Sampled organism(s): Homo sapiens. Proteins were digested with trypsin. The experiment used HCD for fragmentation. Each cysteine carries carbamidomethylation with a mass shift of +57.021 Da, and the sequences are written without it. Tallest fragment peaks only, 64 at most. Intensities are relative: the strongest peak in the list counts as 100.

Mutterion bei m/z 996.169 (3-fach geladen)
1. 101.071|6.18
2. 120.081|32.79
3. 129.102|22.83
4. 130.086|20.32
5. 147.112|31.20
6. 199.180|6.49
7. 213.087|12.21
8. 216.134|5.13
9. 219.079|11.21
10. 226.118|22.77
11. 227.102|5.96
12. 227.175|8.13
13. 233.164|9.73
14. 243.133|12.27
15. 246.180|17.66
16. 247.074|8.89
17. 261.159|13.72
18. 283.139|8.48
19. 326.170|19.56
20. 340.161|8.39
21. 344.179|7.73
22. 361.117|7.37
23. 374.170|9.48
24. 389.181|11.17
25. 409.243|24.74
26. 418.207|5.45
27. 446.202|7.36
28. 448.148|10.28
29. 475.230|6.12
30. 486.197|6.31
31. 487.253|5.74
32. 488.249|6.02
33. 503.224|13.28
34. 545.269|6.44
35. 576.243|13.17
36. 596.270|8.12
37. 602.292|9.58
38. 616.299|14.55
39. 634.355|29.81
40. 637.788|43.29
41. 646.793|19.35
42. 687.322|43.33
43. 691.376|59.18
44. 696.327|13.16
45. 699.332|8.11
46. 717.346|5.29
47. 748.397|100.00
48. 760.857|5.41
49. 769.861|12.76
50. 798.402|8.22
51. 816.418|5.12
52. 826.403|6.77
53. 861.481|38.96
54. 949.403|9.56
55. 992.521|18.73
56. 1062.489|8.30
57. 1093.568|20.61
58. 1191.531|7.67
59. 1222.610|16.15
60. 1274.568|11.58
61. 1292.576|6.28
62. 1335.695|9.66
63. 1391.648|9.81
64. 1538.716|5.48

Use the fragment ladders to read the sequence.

The precursor at m/z 996.169 with charge 3+ has a neutral mass of 2985.485 Da.

With water plus a proton (19.018) as the starting point, the y ladder from the C-terminus reads:
y1 147.112: +128.094 = K
y2 246.180: +99.068 = V
y3 409.243: +163.063 = Y
y5 634.355: +225.112 = tentatively P + Q, order unknown
y6 691.376: +57.021 = G
y7 748.397: +57.021 = G
y8 861.481: +113.084 = L/I
y9 992.521: +131.040 = M
y10 1093.568: +101.047 = T
y11 1222.610: +129.042 = E
y12 1335.695: +113.085 = L/I
What remains between the final y ion and the whole peptide (MH+)? 1650.80 = an unassigned stretch

b series, reading in from the N-terminus, initial value a proton (1.007):
b2 247.074: +246.067 = tentatively D + M, order unknown
b3 361.117: +114.043 = N
b4 448.148: +87.031 = S
b5 576.243: +128.095 = K
b 949.403: +373.160 = an unassigned stretch
b 1062.489: +113.086 = L/I
b 1191.531: +129.042 = E
b 1292.576: +101.045 = T
b 1391.648: +99.072 = V
b 1538.716: +147.068 = F

Given the precursor mass, the b ion at 1538.716 and the y ion at 1335.695 break bonds that are 113.09 apart: L/I

Combined: {246.067}NSK{373.160}LETVFLLETMLGG{225.112}YVK. These steps give only the mass of each gap. Any L could be I.

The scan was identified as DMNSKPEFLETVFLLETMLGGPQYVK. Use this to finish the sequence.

DM accounts for the 246.067 gap (calc. 246.067).
PEF accounts for the 373.160 gap (calc. 373.164).
PQ accounts for the 225.112 gap (calc. 225.111).
The peptide's calculated mass is 2985.487 Da.

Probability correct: 99%
Ion assignments: 101.071 is imm(Q), 120.081 is imm(F), 129.102 is y1-H2O, 130.086 is y1-NH3, 147.112 is y1, 199.180 is int LL-CO, 216.134 is int SK, 219.079 is a2, 226.118 is int PQ, 227.102 is int PE, 227.175 is int LL, 233.164 is int FL-CO, 243.133 is int LE, 246.180 is y2, 247.074 is b2, 261.159 is int FL, 283.139 is int GPQ, 326.170 is int LET-H2O, 340.161 is int GGPQ, 344.179 is int LET, 361.117 is b3, 374.170 is int PEF, 389.181 is int PQY, 409.243 is y3, 446.202 is int GPQY, 448.148 is b4, 487.253 is int PEFL, 488.249 is y9-NH3²⁺, 576.243 is b5, 596.270 is b10²⁺, 616.299 is int PEFLE, 634.355 is y5, 637.788 is b11-H2O²⁺, 646.793 is b11²⁺, 687.322 is b12-H2O²⁺, 691.376 is y6, 696.327 is b12²⁺, 717.346 is int PEFLET, 748.397 is y7, 760.857 is b13-H2O²⁺, 769.861 is b13²⁺, 826.403 is b14²⁺, 861.481 is y8, 949.403 is b8, 992.521 is y9, 1062.489 is b9, 1093.568 is y10, 1191.531 is b10, 1222.610 is y11, 1274.568 is b11-H2O, 1292.576 is b11, 1335.695 is y12, 1391.648 is b12, 1538.716 is b13